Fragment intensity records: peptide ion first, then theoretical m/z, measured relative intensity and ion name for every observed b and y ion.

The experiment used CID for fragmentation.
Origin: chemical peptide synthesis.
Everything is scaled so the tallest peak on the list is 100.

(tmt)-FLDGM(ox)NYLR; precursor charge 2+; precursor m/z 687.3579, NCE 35
288.203	1	y_2
377.239	11	b_1
451.266	3	y_3
490.323	9	b_2
565.309	4	y_4
605.350	100	b_3
662.371	3	b_4
769.366	59	y_6
809.406	3	b_5
884.393	6	y_7
923.449	6	b_6
997.477	10	y_8
1086.513	4	b_7
1199.597	7	b_8

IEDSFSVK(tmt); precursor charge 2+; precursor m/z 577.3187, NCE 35
243.134	28	b_2
376.276	100	y_1
445.193	2	b_4
456.255	91	y_6++
475.344	4	y_2
520.777	33	y_7++
562.376	17	y_3
679.293	1	b_6
778.362	29	b_7
911.504	38	y_6

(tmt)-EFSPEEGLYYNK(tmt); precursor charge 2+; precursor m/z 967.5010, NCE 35
359.213	32	b_1
376.276	18	y_1
490.319	20	y_2
506.281	30	b_2
558.300	6	y_7++
593.313	62	b_3
622.822	1	y_8++
653.382	34	y_3
671.348	5	y_9++
690.366	2	b_4
788.398	1	y_11++
816.445	41	y_4
819.409	27	b_5
929.529	11	y_5
948.451	48	b_6
986.551	58	y_6
1005.473	11	b_7
1115.593	27	y_7
1118.557	29	b_8
1244.636	6	y_8
1281.620	34	b_9
1341.689	100	y_9
1428.721	41	y_10
1444.683	17	b_10
1558.726	17	b_11
1575.789	32	y_11

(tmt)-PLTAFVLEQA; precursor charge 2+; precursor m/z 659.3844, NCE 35
218.114	10	y_2
347.156	9	y_3
440.307	6	b_2
460.240	18	y_4
541.355	8	b_3
559.309	12	y_5
612.392	13	b_4
706.377	6	y_6
759.460	29	b_5
777.414	3	y_7
858.529	100	b_6
878.462	3	y_8
971.613	71	b_7
1100.655	48	b_8

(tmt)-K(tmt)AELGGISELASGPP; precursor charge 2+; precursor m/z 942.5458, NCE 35
357.177	2	y_4
541.298	9	y_6
564.363	7	b_7++
587.428	8	b_1
607.879	6	b_8++
658.465	7	b_2
670.341	4	y_7
672.400	47	b_9++
728.942	80	b_10++
757.373	6	y_8
764.461	100	b_11++
787.508	12	b_3
807.977	76	b_12++
836.488	74	b_13++
870.457	13	y_9
885.014	72	b_14++
900.592	19	b_4
927.478	9	y_10
957.613	4	b_5
984.500	3	y_11
1014.635	6	b_6
1097.584	2	y_12
1127.719	15	b_7
1214.751	6	b_8
1226.626	1	y_13
1297.663	2	y_14
1343.793	7	b_9
1456.878	13	b_10
1527.915	13	b_11
1614.947	4	b_12
1671.968	29	b_13

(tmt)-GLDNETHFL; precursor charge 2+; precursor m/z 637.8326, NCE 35
279.170	3	y_2
380.685	1	y_6++
400.276	2	b_2
416.229	7	y_3
498.751	100	b_7++
515.303	15	b_3
517.277	7	y_4
572.285	75	b_8++
758.388	21	b_5
760.362	8	y_6
859.436	39	b_6
996.495	9	b_7

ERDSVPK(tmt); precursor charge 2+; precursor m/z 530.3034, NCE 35
244.609	2	b_4++
286.151	8	b_2
330.218	3	y_4++
342.669	1	b_6++
376.276	30	y_1
387.732	6	y_5++
401.178	20	b_3
465.782	100	y_6++
473.328	80	y_2
488.210	10	b_4
572.397	8	y_3
587.278	11	b_5
659.429	19	y_4
684.331	2	b_6
774.456	14	y_5
930.557	2	y_6

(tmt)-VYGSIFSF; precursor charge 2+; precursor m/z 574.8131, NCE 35
166.086	2	y_1
253.118	21	y_2
329.239	4	b_1
400.187	13	y_3
492.302	100	b_2
513.271	3	y_4
549.323	2	b_3
636.355	4	b_4
657.324	1	y_6
749.440	31	b_5
820.388	4	y_7
896.508	39	b_6
983.540	14	b_7

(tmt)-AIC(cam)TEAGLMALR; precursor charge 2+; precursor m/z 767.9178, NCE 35
288.203	3	y_2
301.207	47	b_1
330.697	4	y_6++
359.240	14	y_3
366.215	4	y_7++
414.291	36	b_2
430.737	3	y_8++
490.281	12	y_4
574.322	35	b_3
603.365	24	y_5
617.818	10	y_11++
660.386	25	y_6
675.370	15	b_4
731.423	100	y_7
804.412	65	b_5
860.466	33	y_8
875.449	19	b_6
932.471	67	b_7
961.514	40	y_9
1045.555	54	b_8
1121.544	78	y_10
1176.595	31	b_9
1234.628	67	y_11
1247.633	28	b_10
1360.717	18	b_11

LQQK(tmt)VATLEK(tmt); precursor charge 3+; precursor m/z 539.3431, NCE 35
242.150	11	b_2
360.229	2	y_4++
364.237	19	b_4++
370.208	4	b_3
376.276	42	y_1
395.747	2	y_5++
413.771	52	b_5++
445.281	4	y_6++
449.290	75	b_6++
499.813	53	b_7++
505.318	84	y_2
556.355	41	b_8++
618.402	47	y_3
620.877	21	b_9++
623.910	10	y_7++
687.940	26	y_8++
719.450	100	y_4
727.466	3	b_4
751.969	2	y_9++
790.487	37	y_5
826.535	3	b_5
889.556	4	y_6
897.572	2	b_6

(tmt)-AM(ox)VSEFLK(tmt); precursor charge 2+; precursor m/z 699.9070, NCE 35
301.207	48	b_1
376.276	100	y_1
448.243	27	b_2
489.360	40	y_2
547.311	29	b_3
634.343	17	b_4
636.428	81	y_3
763.386	42	b_5
765.471	29	y_4
852.503	92	y_5
910.454	21	b_6
951.571	42	y_6
1023.538	50	b_7
1098.607	27	y_7

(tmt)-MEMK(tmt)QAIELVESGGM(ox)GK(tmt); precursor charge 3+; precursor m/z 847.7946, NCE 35
361.211	2	b_1
376.276	7	y_1
391.207	2	y_6++
433.297	22	y_2
455.729	2	y_7++
489.779	4	b_4++
490.253	6	b_2
553.809	7	b_5++
561.805	3	y_9++
580.333	5	y_3
589.327	18	b_6++
621.294	4	b_3
626.326	2	y_10++
637.354	13	y_4
645.869	26	b_7++
694.376	25	y_5
710.391	45	b_8++
718.387	8	y_12++
766.933	100	b_9++
781.408	33	y_6
782.416	12	y_13++
816.467	63	b_10++
880.988	98	b_11++
910.450	34	y_7
924.504	49	b_12++
953.015	19	b_13++
961.045	1	y_14++
978.552	2	b_4
981.526	21	b_14++
1009.519	14	y_8
1026.565	3	y_15++
1055.043	24	b_15++
1083.554	6	b_16++
1091.087	5	y_16++
1106.610	2	b_5
1122.603	8	y_9
1177.647	2	b_6
1251.645	7	y_10
1290.731	3	b_7
1364.729	3	y_11
1419.774	2	b_8
1532.858	1	b_9
1631.927	1	b_10